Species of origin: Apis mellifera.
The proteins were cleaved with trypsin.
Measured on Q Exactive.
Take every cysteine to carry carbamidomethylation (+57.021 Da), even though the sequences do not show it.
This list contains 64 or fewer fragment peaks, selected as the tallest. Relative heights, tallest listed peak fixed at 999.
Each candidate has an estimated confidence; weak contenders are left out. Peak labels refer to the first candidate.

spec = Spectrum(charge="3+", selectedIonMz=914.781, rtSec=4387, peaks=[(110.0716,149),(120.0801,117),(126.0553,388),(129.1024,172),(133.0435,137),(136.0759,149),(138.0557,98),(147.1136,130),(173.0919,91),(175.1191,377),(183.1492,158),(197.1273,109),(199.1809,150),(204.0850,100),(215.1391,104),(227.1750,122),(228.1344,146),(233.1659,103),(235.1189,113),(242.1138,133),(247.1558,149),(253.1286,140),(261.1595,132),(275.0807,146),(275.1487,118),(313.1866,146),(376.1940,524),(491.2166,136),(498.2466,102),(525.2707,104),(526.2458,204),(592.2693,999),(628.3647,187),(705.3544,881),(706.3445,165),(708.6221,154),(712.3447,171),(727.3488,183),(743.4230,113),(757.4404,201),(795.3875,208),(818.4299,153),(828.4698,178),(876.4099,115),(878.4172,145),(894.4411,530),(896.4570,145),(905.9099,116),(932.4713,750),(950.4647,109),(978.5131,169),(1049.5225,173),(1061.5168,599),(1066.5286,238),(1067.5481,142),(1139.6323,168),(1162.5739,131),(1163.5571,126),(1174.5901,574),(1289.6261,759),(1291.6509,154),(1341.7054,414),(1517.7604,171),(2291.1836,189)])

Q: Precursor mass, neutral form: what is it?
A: A neutral mass of 2741.321 Da follows from (m/z − 1.00728) × 3.

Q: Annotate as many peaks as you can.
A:
- y1, 175.1191
- y3, 376.1940
- y4, 491.2166
- y5, 592.2693
- y6, 705.3544
- y7, 818.4299
- y8, 932.4713
- y9, 1061.5168
- y10, 1174.5901
- y11, 1289.6261
- b5, 526.2458
- b8, 795.3875
- b9, 894.4411
- b10++, 498.2466
- b11, 1066.5286
- b14++, 727.3488
- b17++, 905.9099
- b7-H2O, 706.3445
- int. TA, 173.0919
- int. IT-H2O, 197.1273
- int. LI-CO, 199.1809
- int. IT, 215.1391
- int. LI, 227.1750
- int. NL, 228.1344
- int. HP, 235.1189
- int. CN, 275.0807
- immonium H, 110.0716
- immonium C(cam), 133.0435

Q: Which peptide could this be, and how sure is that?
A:
- VAMSHPTAVTACNLDLENLITDSNR (0.99)

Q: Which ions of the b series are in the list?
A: b5, b8, b9, b10, b11, b14 and b17.

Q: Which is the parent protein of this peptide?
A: Coatomer subunit gamma (412083, A0A7M7GMC3), residues 335 to 359.

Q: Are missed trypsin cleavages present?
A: Missed cleavages: none.